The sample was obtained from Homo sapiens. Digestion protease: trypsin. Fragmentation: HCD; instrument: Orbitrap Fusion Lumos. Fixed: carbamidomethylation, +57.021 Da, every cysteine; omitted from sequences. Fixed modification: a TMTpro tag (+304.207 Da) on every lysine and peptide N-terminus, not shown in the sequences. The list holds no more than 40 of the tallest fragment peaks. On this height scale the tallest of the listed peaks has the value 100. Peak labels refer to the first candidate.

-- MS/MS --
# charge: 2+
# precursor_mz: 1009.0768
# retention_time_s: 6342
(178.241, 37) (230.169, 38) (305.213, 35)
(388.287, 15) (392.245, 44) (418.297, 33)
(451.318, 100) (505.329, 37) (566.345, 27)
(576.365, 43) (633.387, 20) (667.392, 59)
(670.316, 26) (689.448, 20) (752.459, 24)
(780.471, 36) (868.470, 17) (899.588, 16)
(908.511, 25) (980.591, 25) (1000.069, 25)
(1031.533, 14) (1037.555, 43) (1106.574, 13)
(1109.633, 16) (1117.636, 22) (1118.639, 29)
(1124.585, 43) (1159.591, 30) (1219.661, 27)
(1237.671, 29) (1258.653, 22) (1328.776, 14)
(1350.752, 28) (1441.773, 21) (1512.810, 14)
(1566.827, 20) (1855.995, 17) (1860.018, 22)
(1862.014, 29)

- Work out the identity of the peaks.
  [(305.213, "intact tag"), (392.245, "b1"), (451.318, "y1"), (505.329, "b2"), (566.345, "y2"), (576.365, "b3"), (633.387, "b4"), (667.392, "y3"), (908.511, "b6"), (980.591, "y6"), (1000.069, "parent-18^2"), (1037.555, "b7"), (1106.574, "b8-18"), (1109.633, "y7"), (1124.585, "b8"), (1219.661, "b9-18"), (1237.671, "b9"), (1350.752, "b10"), (1441.773, "y10"), (1512.810, "y11"), (1566.827, "b12")]

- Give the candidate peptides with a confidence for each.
  SLAGFQESILTDK
Certainty: 0.98

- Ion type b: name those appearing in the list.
  b1, b2, b3, b4, b6, b7, b8, b9, b10 and b12.

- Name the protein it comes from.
  Conserved oligomeric Golgi complex subunit 7 (COG7, P83436), residues 509 to 521.